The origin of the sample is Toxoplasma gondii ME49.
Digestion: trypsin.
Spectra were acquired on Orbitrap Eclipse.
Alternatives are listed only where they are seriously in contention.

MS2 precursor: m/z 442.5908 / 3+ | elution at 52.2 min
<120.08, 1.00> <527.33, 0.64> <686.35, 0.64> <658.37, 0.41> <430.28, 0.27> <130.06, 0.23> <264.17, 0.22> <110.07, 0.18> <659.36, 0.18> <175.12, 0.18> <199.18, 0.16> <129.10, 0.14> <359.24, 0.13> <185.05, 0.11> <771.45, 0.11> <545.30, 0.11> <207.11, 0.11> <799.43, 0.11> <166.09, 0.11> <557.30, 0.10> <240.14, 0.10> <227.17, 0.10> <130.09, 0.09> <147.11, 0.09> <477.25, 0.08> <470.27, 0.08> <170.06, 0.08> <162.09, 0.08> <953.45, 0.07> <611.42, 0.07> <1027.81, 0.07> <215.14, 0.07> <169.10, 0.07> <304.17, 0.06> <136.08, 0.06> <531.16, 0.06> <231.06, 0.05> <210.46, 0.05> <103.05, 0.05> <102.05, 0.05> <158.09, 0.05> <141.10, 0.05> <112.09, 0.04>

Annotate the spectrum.
- y1 +R, 175.12
- y3 +AL, 359.24
- y4 +A, 430.28
- y5 +P, 527.33
- y5++, 264.17
- b4, 470.27
- b5 +S, 557.30
- b6 +E, 686.35
- b7 +I, 799.43
- y1-NH3, 158.09
- b2-NH3++, 120.08
- internal PA-CO, 141.10
- internal PA, 169.10
- internal PAA, 240.14
- Imm-E, 102.05
- Imm-R-NH3, 112.09

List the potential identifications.
VRVDSEIPAALR, probability 0.99

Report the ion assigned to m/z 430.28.
The peak at m/z 430.28 comes from y4, that is, the last 4 residues (AALR), charge 1+.